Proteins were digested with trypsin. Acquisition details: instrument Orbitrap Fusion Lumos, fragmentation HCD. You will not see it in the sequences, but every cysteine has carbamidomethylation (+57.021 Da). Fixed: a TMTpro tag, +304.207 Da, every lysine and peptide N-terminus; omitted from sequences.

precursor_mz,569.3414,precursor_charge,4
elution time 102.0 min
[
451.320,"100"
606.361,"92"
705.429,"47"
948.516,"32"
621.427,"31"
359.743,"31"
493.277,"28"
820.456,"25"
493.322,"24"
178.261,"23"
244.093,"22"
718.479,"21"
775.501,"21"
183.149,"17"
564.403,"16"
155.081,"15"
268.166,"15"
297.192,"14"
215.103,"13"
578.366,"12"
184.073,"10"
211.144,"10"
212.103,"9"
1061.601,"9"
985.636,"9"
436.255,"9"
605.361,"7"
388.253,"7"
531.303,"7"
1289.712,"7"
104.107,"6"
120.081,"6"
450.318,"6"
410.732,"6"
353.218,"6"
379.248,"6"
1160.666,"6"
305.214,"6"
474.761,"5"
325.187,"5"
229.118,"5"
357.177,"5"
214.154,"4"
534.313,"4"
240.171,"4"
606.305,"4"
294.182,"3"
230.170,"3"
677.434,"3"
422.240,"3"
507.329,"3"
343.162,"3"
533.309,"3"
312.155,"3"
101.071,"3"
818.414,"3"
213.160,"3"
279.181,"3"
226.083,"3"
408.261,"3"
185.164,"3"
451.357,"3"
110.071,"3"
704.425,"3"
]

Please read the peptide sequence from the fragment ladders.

The neutral mass is 2273.336 Da for the 4+ precursor at m/z 569.3414.

The y ions, taken from the C-terminus, build up from water plus a proton (19.018):
y1 451.320: +432.302 = K(+304.21)
y2 564.403: +113.083 = L/I
y3 621.427: +57.024 = G
y4 718.479: +97.052 = P
y5 775.501: +57.022 = G
y7 985.636: +210.135 = a gap that may be L/I + P (this step gives no order)
From the last y ion to the whole peptide (MH+): 1288.71 = a gap, not read here

b series, read from the N-terminus, starting from a proton (1.007):
b1 436.255: +435.248 = M with the terminal +304.21
b2 493.277: +57.022 = G
b3 606.361: +113.084 = L/I
b4 705.429: +99.068 = V
b5 820.456: +115.027 = D
b6 948.516: +128.060 = Q
b7 1061.601: +113.085 = L/I
b8 1160.666: +99.065 = V
b9 1289.712: +129.046 = E

Reading, N- to C-terminus: MGLVDQLVE{210.135}GPGLK (unresolved stretches are given as masses). Leu and Ile weigh the same, so both are written L.

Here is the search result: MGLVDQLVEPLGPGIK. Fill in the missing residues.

The gap of 210.135 is PL, calculated 210.137.
Total: 2273.331 Da calculated, 2273.336 Da from the precursor.

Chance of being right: 99%
Fragment matches: 101.071 imm Q, 155.081 int. GP, 183.149 int. PL-CO, 185.164 int. LV-CO, 211.144 int. PL, 212.103 int. GPG, 213.160 int. LV, 215.103 int. VD, 229.118 int. VE, 244.093 int. DQ, 268.166 int. PLG, 305.214 cleaved tag, 325.187 int. LGPG, 343.162 int. VDQ, 357.177 int. DQL, 359.743 y4++, 388.253 y5++, 408.261 a1, 422.240 int. PLGPG, 436.255 b1, 451.320 y1, 493.277 b2, 493.322 y7++, 564.403 y2, 578.366 a3, 606.361 b3, 621.427 y3, 677.434 a4, 705.429 b4, 718.479 y4, 775.501 y5, 820.456 b5, 948.516 b6, 985.636 y7, 1061.601 b7, 1160.666 b8, 1289.712 b9